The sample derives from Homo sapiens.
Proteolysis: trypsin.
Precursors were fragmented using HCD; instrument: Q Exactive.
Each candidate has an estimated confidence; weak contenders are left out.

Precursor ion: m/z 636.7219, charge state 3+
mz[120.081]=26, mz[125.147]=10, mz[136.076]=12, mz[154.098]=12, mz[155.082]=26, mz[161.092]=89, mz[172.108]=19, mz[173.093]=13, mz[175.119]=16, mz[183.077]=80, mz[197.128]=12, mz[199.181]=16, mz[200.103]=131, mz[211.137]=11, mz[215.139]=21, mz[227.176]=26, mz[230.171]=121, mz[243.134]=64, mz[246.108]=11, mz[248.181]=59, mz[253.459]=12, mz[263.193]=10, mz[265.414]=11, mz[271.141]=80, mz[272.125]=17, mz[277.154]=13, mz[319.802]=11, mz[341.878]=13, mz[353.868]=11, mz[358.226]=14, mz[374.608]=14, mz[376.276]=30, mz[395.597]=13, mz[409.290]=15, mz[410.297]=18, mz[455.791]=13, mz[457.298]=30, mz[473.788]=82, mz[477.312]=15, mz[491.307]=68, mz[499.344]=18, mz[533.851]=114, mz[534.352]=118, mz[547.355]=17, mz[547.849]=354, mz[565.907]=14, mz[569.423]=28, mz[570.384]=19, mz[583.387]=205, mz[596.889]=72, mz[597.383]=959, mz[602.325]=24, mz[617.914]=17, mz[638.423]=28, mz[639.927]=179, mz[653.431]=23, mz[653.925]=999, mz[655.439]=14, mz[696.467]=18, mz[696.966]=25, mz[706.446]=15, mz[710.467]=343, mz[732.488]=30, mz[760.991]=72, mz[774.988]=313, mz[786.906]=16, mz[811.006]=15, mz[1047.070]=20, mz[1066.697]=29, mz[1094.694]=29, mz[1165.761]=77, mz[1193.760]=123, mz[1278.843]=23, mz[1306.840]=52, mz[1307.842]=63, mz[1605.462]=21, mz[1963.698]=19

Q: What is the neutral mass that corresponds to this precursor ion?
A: 1907.144 Da, where the mass equals 3 times (m/z − 1.00728).

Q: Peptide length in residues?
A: Residue count: 17.

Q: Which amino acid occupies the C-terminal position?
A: That is alanine (A).

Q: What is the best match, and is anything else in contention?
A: (+229.16)-GVLRPGTALVLLEAQAA
Est. probability: 99%

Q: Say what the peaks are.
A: 161.092 is y(2) | 499.344 is b(3) | 455.791 is b(7)^2 | 491.307 is b(8)^2 | 1094.694 is b(9) | 547.849 is b(9)^2 | 1193.760 is b(10) | 597.383 is b(10)^2 | 1306.840 is b(11) | 653.925 is b(11)^2 | 710.467 is b(12)^2 | 774.988 is b(13)^2 | 271.141 is y(3)-18 | 272.125 is y(3)-17 | 638.423 is b(4)-17 | 1066.697 is a(9) | 1165.761 is a(10) | 1278.843 is a(11) | 155.082 is int. PG | 172.108 is int. AQ-28 | 173.093 is int. TA | 199.181 is int. LL-28 | 200.103 is int. AQ | 215.139 is int. LE-28 | 227.176 is int. LL | 243.134 is int. LE | 230.171 is cleaved tag | 1307.842 is b(11) 13C

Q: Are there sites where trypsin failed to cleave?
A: There are none.

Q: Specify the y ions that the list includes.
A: y2.